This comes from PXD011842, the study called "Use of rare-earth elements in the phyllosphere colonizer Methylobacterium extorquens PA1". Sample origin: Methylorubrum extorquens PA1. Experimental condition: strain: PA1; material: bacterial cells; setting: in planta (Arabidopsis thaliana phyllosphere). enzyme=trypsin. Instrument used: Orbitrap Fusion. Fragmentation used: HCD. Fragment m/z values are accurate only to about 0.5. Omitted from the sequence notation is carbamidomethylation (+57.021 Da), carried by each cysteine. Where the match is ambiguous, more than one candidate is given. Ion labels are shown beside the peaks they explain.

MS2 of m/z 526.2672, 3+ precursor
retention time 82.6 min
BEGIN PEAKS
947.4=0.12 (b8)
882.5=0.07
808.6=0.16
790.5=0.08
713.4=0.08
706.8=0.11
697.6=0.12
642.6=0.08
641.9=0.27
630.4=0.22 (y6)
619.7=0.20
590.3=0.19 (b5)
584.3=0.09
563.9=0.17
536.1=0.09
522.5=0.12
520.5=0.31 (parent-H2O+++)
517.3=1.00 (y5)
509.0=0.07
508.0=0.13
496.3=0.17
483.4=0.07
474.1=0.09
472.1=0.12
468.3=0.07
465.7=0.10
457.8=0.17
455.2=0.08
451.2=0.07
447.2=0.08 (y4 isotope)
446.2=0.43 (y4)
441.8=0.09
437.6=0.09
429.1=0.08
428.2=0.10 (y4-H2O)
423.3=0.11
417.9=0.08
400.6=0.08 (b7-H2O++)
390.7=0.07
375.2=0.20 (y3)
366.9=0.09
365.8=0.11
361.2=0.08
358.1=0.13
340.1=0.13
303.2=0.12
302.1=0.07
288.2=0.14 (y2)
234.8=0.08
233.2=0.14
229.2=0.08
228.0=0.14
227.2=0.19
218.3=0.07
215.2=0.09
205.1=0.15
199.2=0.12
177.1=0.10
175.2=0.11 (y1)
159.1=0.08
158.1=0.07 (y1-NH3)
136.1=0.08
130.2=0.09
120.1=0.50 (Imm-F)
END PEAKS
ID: FSEPELDELAASIR
Confidence in the match: 99%
Mods: none | Elemental formula: C69H109N17O25 | Mass error: +1.1 ppm | Matched intensity: 39% | Bonds covered: 7 of 13 | Observed mass: 1575.780 Da